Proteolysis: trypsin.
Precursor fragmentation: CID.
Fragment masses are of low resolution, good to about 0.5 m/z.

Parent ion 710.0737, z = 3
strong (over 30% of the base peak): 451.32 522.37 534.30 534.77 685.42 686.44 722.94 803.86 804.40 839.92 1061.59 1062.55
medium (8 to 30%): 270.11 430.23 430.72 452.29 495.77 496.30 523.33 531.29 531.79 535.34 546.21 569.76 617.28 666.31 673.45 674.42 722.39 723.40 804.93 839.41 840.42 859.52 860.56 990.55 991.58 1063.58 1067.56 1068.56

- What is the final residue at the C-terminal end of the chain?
  Lysine, symbol K.

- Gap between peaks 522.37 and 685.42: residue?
  The gap amounts to 163.05; the matching residue is tyrosine (Y) at residue mass 163.06.

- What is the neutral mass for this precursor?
  2127.199 Da = 3 × (m/z − 1.00728).

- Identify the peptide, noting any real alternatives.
  (tmtpro)-GVVLWMAPDGLYAK(tmtpro) (confidence 99%)

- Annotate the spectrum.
  430.23 = b5(2+); 451.32 = y1; 452.29 = y1 iso1; 495.77 = b6(2+); 522.37 = y2; 523.33 = y2 iso1; 531.29 = b7(2+); 534.30 = y7(2+); 569.76 = y8(2+); 666.31 = b10(2+); 673.45 = b4; 674.42 = b4 iso1; 685.42 = y3; 686.44 = y3 iso1; 722.39 = b11(2+); 804.40 = b12(2+); 839.92 = b13(2+); 859.52 = b5; 860.56 = b5 iso1; 990.55 = b6; 991.58 = b6 iso1; 1061.59 = b7; 1062.55 = b7 iso1; 1067.56 = y7; 1068.56 = y7 iso1

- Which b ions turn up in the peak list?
  b4, b5, b6, b7, b10, b11, b12 and b13.

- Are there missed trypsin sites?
  No, none.

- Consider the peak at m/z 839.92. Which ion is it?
  m/z 839.92 is due to b13(2+), that is, the first 13 residues (GVVLWMAPDGLYA), charge 2+.

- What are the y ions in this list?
  y1, y2, y3, y7 and y8.